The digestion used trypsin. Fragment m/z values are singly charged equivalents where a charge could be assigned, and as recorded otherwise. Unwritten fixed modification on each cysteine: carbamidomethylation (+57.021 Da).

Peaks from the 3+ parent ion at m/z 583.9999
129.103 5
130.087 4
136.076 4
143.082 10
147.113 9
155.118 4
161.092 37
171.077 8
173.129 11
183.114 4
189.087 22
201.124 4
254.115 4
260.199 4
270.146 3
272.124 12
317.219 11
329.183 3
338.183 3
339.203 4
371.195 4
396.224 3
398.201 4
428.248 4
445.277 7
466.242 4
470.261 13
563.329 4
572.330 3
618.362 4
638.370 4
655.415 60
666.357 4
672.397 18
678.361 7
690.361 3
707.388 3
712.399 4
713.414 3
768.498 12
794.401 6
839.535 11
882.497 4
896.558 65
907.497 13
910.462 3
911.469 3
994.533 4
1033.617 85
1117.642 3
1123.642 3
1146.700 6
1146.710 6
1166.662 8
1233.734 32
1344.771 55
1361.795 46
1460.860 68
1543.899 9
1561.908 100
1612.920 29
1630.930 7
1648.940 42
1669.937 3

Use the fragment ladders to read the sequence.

The precursor m/z of 583.9999 at charge 3+ translates to a neutral mass of 1748.978 Da.

y-ion series, C-terminus onward, starting at 19.018 (water plus a proton):
y1 147.113: +128.095 = K
y2 260.199: +113.086 = L/I
y3 317.219: +57.020 = G
y4 445.277: +128.058 = Q
y6 655.415: +210.138 = possibly L/I + P (order not shown)
y7 768.498: +113.083 = L/I
y8 839.535: +71.037 = A
y9 896.558: +57.023 = G
y10 1033.617: +137.059 = H
y11 1146.700: +113.083 = L/I
y12 1233.734: +87.034 = S
y13 1361.795: +128.061 = Q
y14 1460.860: +99.065 = V
y15 1561.908: +101.048 = T
y16 1648.940: +87.032 = S
Last y -> MH+ (whole peptide): 101.05 = T

These singly charged ions give only part of the sequence: TSTVQSLHGAL<gap 210.138>QGLK. Leu and Ile weigh the same, so both are written L.

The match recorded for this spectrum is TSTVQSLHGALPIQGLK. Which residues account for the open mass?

PI accounts for the 210.138 gap (calc. 210.137).
The whole peptide comes to 1748.978 Da, against 1748.978 measured.

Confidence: 0.99
Explained peaks: 129.10 = y1-H2O | 130.09 = y1-NH3 | 147.11 = y1 | 161.09 = a2 | 171.08 = b2-H2O | 173.13 = int TV-CO | 183.11 = int TV-H2O | 189.09 = b2 | 201.12 = int TV | 260.20 = y2 | 272.12 = b3-H2O | 317.22 = y3 | 329.18 = int TVQ | 338.18 = int SLH | 339.20 = int PIQ | 371.20 = b4-H2O | 396.22 = int PIQG | 428.25 = y4-NH3 | 445.28 = y4 | 466.24 = int QSLH | 655.42 = y6 | 672.40 = y13-H2O 2+ | 768.50 = y7 | 839.54 = y8 | 896.56 = y9 | 1033.62 = y10 | 1146.70 = y11 | 1233.73 = y12 | 1344.77 = y13-NH3 | 1361.80 = y13 | 1460.86 = y14 | 1543.90 = y15-H2O | 1561.91 = y15 | 1630.93 = y16-H2O | 1648.94 = y16